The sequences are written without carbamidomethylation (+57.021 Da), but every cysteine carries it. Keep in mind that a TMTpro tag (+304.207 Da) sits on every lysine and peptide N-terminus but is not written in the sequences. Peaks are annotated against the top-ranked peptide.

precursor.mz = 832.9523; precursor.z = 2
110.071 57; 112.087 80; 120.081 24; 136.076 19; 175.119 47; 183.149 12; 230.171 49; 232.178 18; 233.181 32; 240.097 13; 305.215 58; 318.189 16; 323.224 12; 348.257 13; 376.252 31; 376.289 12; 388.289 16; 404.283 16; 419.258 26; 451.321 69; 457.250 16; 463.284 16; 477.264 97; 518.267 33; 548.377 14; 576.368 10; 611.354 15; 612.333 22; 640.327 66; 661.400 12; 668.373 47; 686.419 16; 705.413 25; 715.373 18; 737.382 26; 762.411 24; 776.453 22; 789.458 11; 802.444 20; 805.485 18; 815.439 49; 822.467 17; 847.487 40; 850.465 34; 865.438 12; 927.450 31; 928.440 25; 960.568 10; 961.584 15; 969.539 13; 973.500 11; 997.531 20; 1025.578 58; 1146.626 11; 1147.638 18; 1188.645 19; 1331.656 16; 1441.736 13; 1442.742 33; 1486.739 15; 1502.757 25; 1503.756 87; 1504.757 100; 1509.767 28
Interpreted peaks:
m/z 451.32: y1 +K
m/z 611.35: y2 +C
m/z 668.37: y3 +G
m/z 815.44: y4 +F
m/z 1025.58: y6 +PL
m/z 1188.65: y7 +Y
m/z 477.26: b2 +GD
m/z 640.33: b3 +Y
m/z 737.38: b4 +P
m/z 850.47: b5 +L
m/z 997.53: b6 +F
m/z 612.33: a3
m/z 822.47: a5
m/z 969.54: a6
m/z 120.08: immonium F
m/z 136.08: immonium Y
m/z 305.22: tag ion
Leading candidate: GDYPLFGCK
Reliability: near certain
PTMs: only the fixed ones; Formula: C64[13C]14H119N13[15N]4O20S; Mass error: +0.7 ppm; Matched intensity: 35%; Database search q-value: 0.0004; Species: Homo sapiens; Order not fixed by the main ion series: G1-D2

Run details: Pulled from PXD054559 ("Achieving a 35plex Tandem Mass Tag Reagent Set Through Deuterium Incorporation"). The analysed material came from Homo sapiens. Recorded for this sample: material: cells. The sample was digested using trypsin. Ions fragmented via HCD.